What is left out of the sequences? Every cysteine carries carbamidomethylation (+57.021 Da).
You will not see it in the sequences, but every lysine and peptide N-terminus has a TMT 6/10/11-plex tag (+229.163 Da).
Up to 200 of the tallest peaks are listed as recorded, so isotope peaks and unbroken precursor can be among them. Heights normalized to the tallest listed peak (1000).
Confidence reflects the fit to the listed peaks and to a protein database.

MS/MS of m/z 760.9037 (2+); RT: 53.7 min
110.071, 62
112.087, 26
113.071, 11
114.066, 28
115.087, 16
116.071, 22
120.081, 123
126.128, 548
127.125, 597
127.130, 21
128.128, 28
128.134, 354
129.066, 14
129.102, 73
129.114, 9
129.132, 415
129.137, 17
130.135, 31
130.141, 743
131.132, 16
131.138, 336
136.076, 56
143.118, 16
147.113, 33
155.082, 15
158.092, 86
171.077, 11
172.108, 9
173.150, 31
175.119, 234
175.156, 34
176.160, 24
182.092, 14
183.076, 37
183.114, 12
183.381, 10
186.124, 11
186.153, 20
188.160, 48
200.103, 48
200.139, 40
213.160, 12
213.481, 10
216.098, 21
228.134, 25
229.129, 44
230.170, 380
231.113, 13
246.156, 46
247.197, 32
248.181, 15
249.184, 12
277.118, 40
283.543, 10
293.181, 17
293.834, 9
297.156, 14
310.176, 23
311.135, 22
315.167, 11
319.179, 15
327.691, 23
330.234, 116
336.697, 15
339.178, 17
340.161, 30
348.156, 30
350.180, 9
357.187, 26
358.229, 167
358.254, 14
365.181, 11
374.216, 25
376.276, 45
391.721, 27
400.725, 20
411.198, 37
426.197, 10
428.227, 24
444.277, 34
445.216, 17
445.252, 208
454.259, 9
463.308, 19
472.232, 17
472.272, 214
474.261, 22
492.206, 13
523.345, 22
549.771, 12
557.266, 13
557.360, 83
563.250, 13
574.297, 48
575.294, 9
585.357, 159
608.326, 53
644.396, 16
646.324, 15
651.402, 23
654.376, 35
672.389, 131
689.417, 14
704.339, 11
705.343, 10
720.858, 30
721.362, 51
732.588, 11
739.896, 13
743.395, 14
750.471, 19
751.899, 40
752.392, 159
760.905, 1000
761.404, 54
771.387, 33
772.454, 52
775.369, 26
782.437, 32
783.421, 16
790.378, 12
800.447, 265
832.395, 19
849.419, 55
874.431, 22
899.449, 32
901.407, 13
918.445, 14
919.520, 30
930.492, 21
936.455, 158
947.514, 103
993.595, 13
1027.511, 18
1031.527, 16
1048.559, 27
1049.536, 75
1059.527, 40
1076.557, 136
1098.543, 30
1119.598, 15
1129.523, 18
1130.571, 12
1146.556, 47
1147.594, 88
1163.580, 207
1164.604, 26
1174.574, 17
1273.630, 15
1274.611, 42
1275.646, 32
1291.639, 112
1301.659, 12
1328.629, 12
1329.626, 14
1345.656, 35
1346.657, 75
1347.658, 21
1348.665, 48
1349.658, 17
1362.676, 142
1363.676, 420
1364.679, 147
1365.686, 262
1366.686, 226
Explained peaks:
mz,ion
175.119,y1
246.156,y2
374.216,y3
445.252,y4
574.297,y5
721.362,y6
849.419,y7
936.455,y8
1049.536,y9
1163.580,y10
358.229,b1
472.272,b2
585.357,b3
672.389,b4
800.447,b5
947.514,b6
1076.557,b7
1147.594,b8
1275.646,b9
158.092,y1-NH3
229.129,y2-NH3
357.187,y3-NH3
428.227,y4-NH3
557.266,y5-NH3
704.339,y6-NH3
832.395,y7-NH3
918.445,y8-H2O
1031.527,y9-H2O
1146.556,y10-NH3
454.259,b2-H2O
654.376,b4-H2O
782.437,b5-H2O
783.421,b5-NH3
930.492,b6-NH3
1059.527,b7-NH3
1130.571,b8-NH3
330.234,a1
444.277,a2
557.360,a3
644.396,a4
772.454,a5
919.520,a6
1048.559,a7
1119.598,a8
751.899,precursor-H2O(2+)
752.392,precursor-NH3(2+)
760.905,precursor(2+)
172.108,internal AQ-CO
200.103,internal AQ
200.139,internal NL-CO
216.098,internal SQ
228.134,internal NL
277.118,internal FE
297.156,internal NLS-H2O
315.167,internal NLS
348.156,internal FEA
492.206,internal SQFE
112.087,immonium R-NH3
120.081,immonium F
129.114,immonium R
230.170,cleaved tag
126.128,reporter ion
127.125,reporter ion
127.130,reporter ion
128.128,reporter ion
128.134,reporter ion
129.132,reporter ion
129.137,reporter ion
130.135,reporter ion
130.141,reporter ion
131.132,reporter ion
131.138,reporter ion
705.343,y6-NH3 isotope
761.404,precursor(2+) isotope
Matches:
  QNLSQFEAQAR [firm, 99%]
Formula: C62[13C]4H106N19[15N]O21
Calculated monoisotopic mass: 1519.7946 Da
Precursor error: -1.1 ppm
Matched intensity: 72%
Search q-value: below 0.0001
Organism: Homo sapiens
Neutral mass: 1519.793 Da
Order taken from the database: none

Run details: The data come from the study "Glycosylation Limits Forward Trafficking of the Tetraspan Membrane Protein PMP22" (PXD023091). The material is from Homo sapiens. HEK293 cells transfected with myc-PMP22 variants; anti-myc co-IP from CHAPS lysates, chloroform/methanol precipitation, trypsin digestion, TMT 6-plex labelling; MudPIT LC-MS/MS on Q Exactive HF or Exploris 480, DDA HCD. Recorded for this sample: strain: HEK293; material: cell lysate; treatment: anti-myc co-immunoprecipitation (PMP22 bait); extract: anti-myc immunoprecipitate; method: TMT 6-plex, MudPIT LC-MS/MS. The digest was prepared with trypsin. MS2 fragmentation method: HCD.